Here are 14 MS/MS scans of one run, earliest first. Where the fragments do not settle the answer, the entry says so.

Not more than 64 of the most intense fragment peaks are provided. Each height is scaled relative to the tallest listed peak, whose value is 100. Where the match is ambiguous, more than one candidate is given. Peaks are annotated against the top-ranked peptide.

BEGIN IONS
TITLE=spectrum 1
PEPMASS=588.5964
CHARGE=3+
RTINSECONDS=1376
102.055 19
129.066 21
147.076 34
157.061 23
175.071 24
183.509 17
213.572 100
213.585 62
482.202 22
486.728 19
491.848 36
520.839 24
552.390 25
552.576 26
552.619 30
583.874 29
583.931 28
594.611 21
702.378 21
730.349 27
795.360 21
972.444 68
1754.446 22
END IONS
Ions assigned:
imm. E: 102.055
a2: 147.076
b2-H2O: 157.061
b2: 175.071
y10++: 486.728
y7: 730.349
y17++: 795.360
y10: 972.444
Match: SSSSAGSEVGGQSTGSNHK (confidence 60%); or anything else (confidence 40%)

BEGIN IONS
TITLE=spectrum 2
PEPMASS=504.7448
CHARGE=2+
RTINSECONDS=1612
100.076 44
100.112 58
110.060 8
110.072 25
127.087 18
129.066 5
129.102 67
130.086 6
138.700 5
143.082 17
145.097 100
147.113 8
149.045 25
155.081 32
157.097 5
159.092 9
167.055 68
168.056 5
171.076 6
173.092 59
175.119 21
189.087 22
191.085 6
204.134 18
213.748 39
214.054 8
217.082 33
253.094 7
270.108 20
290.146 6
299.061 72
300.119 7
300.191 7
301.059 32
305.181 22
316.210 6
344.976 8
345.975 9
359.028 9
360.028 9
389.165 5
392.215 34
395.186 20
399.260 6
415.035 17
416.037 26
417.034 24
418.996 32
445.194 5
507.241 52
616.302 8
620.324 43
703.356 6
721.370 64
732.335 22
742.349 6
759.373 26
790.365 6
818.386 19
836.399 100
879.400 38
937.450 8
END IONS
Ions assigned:
y1-H2O: 129.102
y1-NH3: 130.086
a2: 145.097
y1: 147.113
b2-H2O: 155.081
b2: 173.092
y2: 204.134
b3-H2O: 270.108
y3: 305.181
b4: 389.165
y4: 392.215
internal DTLD: 445.194
y5: 507.241
y6: 620.324
y7-H2O: 703.356
y7: 721.370
y8-H2O: 818.386
y8: 836.399
y9: 937.450
Match: ATDTLDSTGK (confidence 99%)
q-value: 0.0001
Protein: Pseudouridylate synthase TRUB1 (Trub1, Q8C0D0)
Species: Mus musculus

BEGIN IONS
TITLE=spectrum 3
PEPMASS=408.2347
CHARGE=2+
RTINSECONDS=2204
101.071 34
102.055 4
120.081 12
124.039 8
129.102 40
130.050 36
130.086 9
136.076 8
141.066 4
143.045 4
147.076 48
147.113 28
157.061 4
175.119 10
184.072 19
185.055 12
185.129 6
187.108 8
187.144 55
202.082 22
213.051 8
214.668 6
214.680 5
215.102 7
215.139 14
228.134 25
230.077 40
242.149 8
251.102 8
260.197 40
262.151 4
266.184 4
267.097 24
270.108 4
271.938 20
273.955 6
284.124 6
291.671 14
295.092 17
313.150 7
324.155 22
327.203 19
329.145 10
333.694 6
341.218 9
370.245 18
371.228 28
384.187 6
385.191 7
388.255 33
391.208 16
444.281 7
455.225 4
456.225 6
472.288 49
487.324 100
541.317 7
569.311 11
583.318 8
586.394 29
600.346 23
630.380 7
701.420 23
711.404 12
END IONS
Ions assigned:
imm. Q: 101.071
y1-H2O: 129.102
y1-NH3: 130.086
y1: 147.113
a2: 202.082
b2-NH3: 213.051
b2: 230.077
y2: 260.197
internal VVQ: 327.203
b3: 329.145
internal VQL: 341.218
y3-H2O: 370.245
y3-NH3: 371.228
y3: 388.255
y4: 487.324
y5: 586.394
y6: 701.420
Match: NDVVQLK (confidence 99%)
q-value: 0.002
Protein: tRNA pseudouridine synthase Pus10 (Pus10, Q9D3U0)
Species: Mus musculus

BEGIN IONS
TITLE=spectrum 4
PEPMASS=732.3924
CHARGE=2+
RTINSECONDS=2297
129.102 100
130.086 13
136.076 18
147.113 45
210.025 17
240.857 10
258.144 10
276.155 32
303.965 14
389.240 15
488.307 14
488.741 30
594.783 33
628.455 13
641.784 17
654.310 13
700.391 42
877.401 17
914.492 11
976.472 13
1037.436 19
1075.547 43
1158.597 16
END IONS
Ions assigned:
y1-H2O: 129.102
y1-NH3: 130.086
y1: 147.113
y2-H2O: 258.144
y2: 276.155
y3: 389.240
y4: 488.307
b10++: 488.741
p-CH4SO++: 700.391
b9: 877.401
b10: 976.472
b11: 1075.547
y12-CH4SO: 1158.597
Match: KIM[Oxidation]GGSGTEVVLEK (confidence 90%)
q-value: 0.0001
Protein: Leucine zipper protein 1 (Luzp1, Q8R4U7)
Species: Mus musculus

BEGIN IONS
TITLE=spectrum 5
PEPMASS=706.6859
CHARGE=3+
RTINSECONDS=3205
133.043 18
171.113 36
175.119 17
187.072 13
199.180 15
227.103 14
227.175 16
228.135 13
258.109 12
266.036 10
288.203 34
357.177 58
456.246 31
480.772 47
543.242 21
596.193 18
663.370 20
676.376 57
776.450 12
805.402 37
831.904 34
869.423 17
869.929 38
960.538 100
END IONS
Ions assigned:
imm. C(cam): 133.043
b2: 171.113
internal GE: 187.072
internal PE: 227.103
b3: 228.135
internal AGE: 258.109
b4: 357.177
b5: 456.246
y9++: 480.772
internal PESTQ: 543.242
y6: 663.370
y7: 776.450
y15++: 831.904
y9: 960.538
Match: VAGEVPESTQC[Carbamidomethyl]PSLTSLNTK (confidence 90%)
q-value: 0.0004
Protein: Apoptosis-enhancing nuclease (Aen, Q9CZI9)
Species: Mus musculus

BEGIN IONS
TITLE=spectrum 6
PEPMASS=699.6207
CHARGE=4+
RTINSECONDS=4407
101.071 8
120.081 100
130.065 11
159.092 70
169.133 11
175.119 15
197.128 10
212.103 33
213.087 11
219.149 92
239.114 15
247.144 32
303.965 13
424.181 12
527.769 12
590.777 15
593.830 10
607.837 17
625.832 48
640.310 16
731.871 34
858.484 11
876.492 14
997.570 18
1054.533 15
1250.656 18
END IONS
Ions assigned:
imm. Q: 101.071
imm. F: 120.081
internal VP-CO: 169.133
y1: 175.119
internal VP: 197.128
internal PN: 212.103
internal PD: 213.087
a2: 219.149
internal HT: 239.114
b2: 247.144
internal PNPD: 424.181
y8++: 527.769
y10-CH4SO++: 593.830
y10++: 625.832
y12++: 731.871
y8: 1054.533
y10: 1250.656
Match: VFGPTIVAHTVPNPDPVTM[Oxidation]FQDIKR (confidence 60%); or anything else (confidence 40%)

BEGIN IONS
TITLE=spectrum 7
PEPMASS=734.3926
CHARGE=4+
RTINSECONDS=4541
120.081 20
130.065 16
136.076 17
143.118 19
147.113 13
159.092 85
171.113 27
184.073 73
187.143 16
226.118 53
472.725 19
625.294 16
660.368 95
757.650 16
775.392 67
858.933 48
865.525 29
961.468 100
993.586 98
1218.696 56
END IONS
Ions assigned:
a2: 143.118
imm. W: 159.092
b2: 171.113
internal QP: 226.118
y8-NH3++: 472.725
y6: 660.368
y7: 775.392
y16++: 858.933
b8: 865.525
y8: 961.468
b9: 993.586
b11: 1218.696
Match: AVQTRPVLQPQPGSLNSSIWDGSEVLR (confidence 90%)
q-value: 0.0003
Protein: Protein PAT1 homolog 1 (Patl1, Q3TC46)
Species: Mus musculus

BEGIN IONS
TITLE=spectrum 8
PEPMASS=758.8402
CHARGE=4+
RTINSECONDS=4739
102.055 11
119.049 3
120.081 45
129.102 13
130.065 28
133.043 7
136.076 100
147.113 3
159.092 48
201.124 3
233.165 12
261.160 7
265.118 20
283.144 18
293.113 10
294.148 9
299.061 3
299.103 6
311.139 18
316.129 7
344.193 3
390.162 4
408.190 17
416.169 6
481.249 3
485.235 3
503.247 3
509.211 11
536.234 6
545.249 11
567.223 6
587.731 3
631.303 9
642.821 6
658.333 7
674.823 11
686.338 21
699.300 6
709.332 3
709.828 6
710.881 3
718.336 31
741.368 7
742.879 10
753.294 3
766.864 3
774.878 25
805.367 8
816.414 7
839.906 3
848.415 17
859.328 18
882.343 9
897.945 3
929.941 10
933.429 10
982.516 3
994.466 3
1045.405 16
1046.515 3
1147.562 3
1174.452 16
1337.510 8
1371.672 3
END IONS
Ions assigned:
imm. E: 102.055
imm. F: 120.081
y1-H2O: 129.102
imm. C(cam): 133.043
imm. Y: 136.076
y1: 147.113
imm. W: 159.092
internal LS: 201.124
internal FL-CO: 233.165
internal FL: 261.160
a2: 265.118
internal YF-CO: 283.144
b2: 293.113
y2: 294.148
internal YF: 311.139
internal WE: 316.129
y3-CH4SO: 344.193
internal SSNT: 390.162
y3: 408.190
y4-CH4SO: 481.249
b4: 536.234
y4: 545.249
internal KDYC[Carbamidomethyl]: 567.223
b8++: 587.731
y10++: 631.303
y11-CH4SO++: 642.821
y5: 658.333
y11++: 674.823
y12-CH4SO++: 686.338
b5: 699.300
y12-H2O++: 709.332
y12-NH3++: 709.828
y12++: 718.336
y6-CH4SO: 741.368
y13-CH4SO++: 742.879
y13++: 774.878
y6: 805.367
y14-CH4SO++: 816.414
y14-NH3++: 839.906
y14++: 848.415
b6: 859.328
y15-CH4SO++: 897.945
y15++: 929.941
y7: 933.429
y8-CH4SO: 982.516
y16++: 994.466
b7: 1045.405
y8: 1046.515
y9: 1147.562
b8: 1174.452
b9: 1337.510
y12-CH4SO: 1371.672
Match: YEKDYC[Carbamidomethyl]WEYFLSSNTLQM[Oxidation]LHNM[Oxidation]K (confidence 99%)
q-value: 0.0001
Protein: ATP-dependent DNA/RNA helicase DHX36 (Dhx36, Q8VHK9)
Species: Mus musculus

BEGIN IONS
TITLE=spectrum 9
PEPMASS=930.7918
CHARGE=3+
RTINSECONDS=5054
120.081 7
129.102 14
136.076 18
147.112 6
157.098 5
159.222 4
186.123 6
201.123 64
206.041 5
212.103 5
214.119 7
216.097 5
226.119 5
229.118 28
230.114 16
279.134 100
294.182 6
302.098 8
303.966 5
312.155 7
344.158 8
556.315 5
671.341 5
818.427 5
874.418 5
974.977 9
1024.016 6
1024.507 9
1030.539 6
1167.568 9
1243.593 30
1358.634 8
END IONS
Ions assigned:
imm. F: 120.081
y1-H2O: 129.102
imm. Y: 136.076
y1: 147.112
a2: 201.123
internal TQ-H2O: 212.103
internal NT: 216.097
internal PQ: 226.119
b2: 229.118
internal TQ: 230.114
y2: 294.182
b3-H2O: 312.155
internal TQN: 344.158
y4: 556.315
y5: 671.341
y14++: 874.418
y17++: 1024.016
y10: 1243.593
y11: 1358.634
Match: DLTQNTAVSINFKDPQFAEDYVFK (confidence 90%)
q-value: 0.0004
Protein: 5'-3' exoribonuclease 2 (Xrn2, Q9DBR1)
Species: Mus musculus

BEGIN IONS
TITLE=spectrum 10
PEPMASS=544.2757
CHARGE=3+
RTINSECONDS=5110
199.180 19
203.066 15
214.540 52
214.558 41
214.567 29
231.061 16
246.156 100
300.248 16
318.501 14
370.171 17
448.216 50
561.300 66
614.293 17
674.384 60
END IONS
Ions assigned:
a2: 203.066
b2: 231.061
y2: 246.156
internal PSGQ: 370.171
y4: 448.216
y5: 561.300
internal PSGQML: 614.293
y6: 674.384
Match: DDPSGQMLLLLSDAR (confidence 90%)
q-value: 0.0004
Protein: Plectin (Plec, Q9QXS1)
Species: Mus musculus

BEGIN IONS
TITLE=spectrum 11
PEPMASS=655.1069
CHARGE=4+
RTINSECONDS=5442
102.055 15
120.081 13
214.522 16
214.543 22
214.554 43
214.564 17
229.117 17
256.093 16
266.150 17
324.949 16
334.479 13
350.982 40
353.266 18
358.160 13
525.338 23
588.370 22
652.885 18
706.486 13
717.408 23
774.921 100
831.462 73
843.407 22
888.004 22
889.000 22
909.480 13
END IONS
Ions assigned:
imm. E: 102.055
internal DL: 229.117
b3-H2O: 256.093
internal PPA: 266.150
internal IED: 358.160
y5: 525.338
y11++: 588.370
y12++: 652.885
y13++: 717.408
y14++: 774.921
y15++: 831.462
b8: 843.407
y16++: 888.004
Match: GSEIEDLVLLDEEARPVNLPPALK (confidence 90%)
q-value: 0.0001
Protein: CDKN2A-interacting protein (Cdkn2aip, Q8BI72)
Species: Mus musculus

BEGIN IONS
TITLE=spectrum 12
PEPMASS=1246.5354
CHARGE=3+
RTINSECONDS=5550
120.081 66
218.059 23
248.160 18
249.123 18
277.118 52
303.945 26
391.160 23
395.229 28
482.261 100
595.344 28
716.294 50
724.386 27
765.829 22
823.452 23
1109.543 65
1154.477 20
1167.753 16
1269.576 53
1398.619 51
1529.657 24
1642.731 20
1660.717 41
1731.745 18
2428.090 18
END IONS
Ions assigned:
imm. F: 120.081
internal GC[Carbamidomethyl]: 218.059
y2: 248.160
a2: 249.123
b2: 277.118
b3: 391.160
y3: 395.229
y4: 482.261
y5: 595.344
y6: 724.386
y7: 823.452
y10: 1109.543
y11: 1269.576
y12: 1398.619
b13: 1529.657
b14: 1642.731
y14: 1660.717
y15: 1731.745
Match: FENYGDKFAENDVIGC[Carbamidomethyl]FADFEC[Carbamidomethyl]GNDVELSFTK (confidence 90%)
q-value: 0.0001
Protein: Heterogeneous nuclear ribonucleoprotein U-like protein 1 (Hnrnpul1, Q8VDM6)
Species: Mus musculus

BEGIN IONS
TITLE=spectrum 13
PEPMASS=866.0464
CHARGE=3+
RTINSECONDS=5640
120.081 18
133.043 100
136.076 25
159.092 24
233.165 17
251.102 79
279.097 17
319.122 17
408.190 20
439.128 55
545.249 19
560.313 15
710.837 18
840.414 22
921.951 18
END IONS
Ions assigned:
imm. F: 120.081
imm. C(cam): 133.043
imm. Y: 136.076
imm. W: 159.092
a2: 251.102
b2: 279.097
y3: 408.190
b3: 439.128
y4: 545.249
y14++: 840.414
y15++: 921.951
Match: DYC[Carbamidomethyl]WEYFLSSNTLQMLHNM[Oxidation]K (confidence 90%)
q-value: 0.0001
Protein: ATP-dependent DNA/RNA helicase DHX36 (Dhx36, Q8VHK9)
Species: Mus musculus

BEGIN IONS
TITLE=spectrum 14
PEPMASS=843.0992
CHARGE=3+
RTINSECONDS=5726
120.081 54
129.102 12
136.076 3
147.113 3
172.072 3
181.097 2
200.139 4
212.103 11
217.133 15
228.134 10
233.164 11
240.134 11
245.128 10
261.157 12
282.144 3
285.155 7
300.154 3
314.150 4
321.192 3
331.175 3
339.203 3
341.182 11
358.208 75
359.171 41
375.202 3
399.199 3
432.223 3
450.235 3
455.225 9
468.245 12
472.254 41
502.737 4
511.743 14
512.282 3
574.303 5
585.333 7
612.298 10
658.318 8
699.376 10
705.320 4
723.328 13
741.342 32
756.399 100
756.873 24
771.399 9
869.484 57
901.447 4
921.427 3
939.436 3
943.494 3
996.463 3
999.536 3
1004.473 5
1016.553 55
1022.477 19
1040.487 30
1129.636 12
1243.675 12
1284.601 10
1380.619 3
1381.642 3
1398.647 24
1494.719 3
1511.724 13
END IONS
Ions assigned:
imm. F: 120.081
y1-H2O: 129.102
y1: 147.113
internal GN: 172.072
internal NL-CO: 200.139
internal NP: 212.103
internal PF-CO: 217.133
internal NL: 228.134
b2: 240.134
internal PF: 245.128
y2: 261.157
internal PTT-H2O: 282.144
internal IGN: 285.155
internal PTT: 300.154
b3-H2O: 321.192
b3: 339.203
y3-NH3: 341.182
y3: 358.208
internal PFN: 359.171
internal FNL: 375.202
internal GNLN: 399.199
internal FIGN: 432.223
b4-H2O: 450.235
y4-NH3: 455.225
b4: 468.245
y4: 472.254
b10-H2O++: 511.743
y5: 585.333
b6: 612.298
internal PTTPFN: 658.318
y6: 699.376
b7-H2O: 723.328
b7: 741.342
y7: 756.399
y8: 869.484
b9-H2O: 921.427
b9: 939.436
y9-NH3: 999.536
y9: 1016.553
b10-H2O: 1022.477
b10: 1040.487
y10: 1129.636
y11: 1243.675
b12: 1284.601
b13: 1398.647
b14-NH3: 1494.719
b14: 1511.724
Match: [Gln->pyro-Glu]-QKVEGSEPTTPFNLFIGNLNPNK (confidence 99%)
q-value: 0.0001
Protein: Nucleolin (Ncl, P09405)
Species: Mus musculus

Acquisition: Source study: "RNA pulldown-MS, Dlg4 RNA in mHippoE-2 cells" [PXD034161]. Sample: Mus musculus. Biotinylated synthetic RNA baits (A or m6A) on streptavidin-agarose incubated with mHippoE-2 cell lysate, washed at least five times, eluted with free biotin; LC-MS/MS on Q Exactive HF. The sample: strain: mHippoE-2; material: hippocampal cell line lysate; extract: RNA pulldown, streptavidin-agarose, biotin elution. Peptides were produced with trypsin as the protease. Instrument used: Q Exactive HF.